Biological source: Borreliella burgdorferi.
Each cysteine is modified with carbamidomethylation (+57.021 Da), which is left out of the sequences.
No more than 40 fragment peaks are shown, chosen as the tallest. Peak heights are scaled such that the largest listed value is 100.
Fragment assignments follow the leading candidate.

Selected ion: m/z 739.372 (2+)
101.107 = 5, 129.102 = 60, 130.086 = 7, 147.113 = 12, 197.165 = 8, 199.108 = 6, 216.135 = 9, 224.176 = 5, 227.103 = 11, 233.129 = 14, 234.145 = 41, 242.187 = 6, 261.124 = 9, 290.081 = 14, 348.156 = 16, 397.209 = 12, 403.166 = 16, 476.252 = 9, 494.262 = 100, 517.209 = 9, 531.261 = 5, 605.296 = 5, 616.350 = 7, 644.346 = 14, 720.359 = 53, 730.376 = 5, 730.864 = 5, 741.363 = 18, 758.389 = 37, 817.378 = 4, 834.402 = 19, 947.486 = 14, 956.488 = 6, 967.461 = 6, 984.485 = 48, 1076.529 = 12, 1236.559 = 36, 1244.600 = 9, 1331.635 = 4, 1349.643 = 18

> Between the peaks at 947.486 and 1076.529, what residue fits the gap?
The gap amounts to 129.043; the matching residue is glutamate (E) at residue mass 129.043.

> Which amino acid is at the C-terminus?
That is lysine (K).

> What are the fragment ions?
mz,ion
147.113,y1
234.145,y2
397.209,y3
494.262,y4
720.359,y6
834.402,y7
947.486,y8
1076.529,y9
1236.559,y10
1349.643,y11
242.187,b2
531.261,b4
644.346,b5
758.389,b6
984.485,b8
1244.600,b10
1331.635,b11
129.102,y1-H2O
130.086,y1-NH3
216.135,y2-H2O
476.252,y4-H2O
605.296,y5-H2O
817.378,y7-NH3
224.176,b2-H2O
741.363,b6-NH3
967.461,b8-NH3
101.107,a1
616.350,a5
956.488,a8
730.864,p-NH3^2
199.108,int(PE-CO)
227.103,int(PE)
233.129,int(PY-CO)
261.124,int(PY)
290.081,int(CE)
348.156,int(PYS)
403.166,int(LCE)
517.209,int(CELN)

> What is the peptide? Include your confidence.
KLCELNPEPYSK - 99%